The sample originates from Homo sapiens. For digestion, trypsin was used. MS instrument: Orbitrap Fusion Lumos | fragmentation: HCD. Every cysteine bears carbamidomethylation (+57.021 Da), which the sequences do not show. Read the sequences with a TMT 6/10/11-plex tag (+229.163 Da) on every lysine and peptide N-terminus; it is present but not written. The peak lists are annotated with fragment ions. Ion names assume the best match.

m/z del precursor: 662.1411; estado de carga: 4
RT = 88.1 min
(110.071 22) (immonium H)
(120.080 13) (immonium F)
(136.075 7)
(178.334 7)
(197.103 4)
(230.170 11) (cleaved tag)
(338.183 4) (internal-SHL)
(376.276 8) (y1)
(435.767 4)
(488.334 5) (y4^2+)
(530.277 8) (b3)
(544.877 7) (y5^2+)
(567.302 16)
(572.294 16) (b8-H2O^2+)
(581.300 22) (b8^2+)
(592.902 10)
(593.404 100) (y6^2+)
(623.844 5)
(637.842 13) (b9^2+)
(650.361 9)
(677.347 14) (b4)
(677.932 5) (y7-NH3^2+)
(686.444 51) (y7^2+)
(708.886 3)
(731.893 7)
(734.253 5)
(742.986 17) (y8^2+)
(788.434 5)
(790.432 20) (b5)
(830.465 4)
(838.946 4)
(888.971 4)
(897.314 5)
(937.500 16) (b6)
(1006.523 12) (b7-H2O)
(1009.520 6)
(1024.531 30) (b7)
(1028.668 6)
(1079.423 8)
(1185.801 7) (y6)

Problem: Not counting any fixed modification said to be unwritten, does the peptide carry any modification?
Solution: No, none to report.

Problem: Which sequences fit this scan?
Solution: {"GNEFLFSHLWPLIEKK": "99%"}

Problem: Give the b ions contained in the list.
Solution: b3, b4, b5, b6, b7, b8 and b9.

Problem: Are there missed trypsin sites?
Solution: 1 (after K15).

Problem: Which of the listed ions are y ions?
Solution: y1, y4, y5, y6, y7 and y8.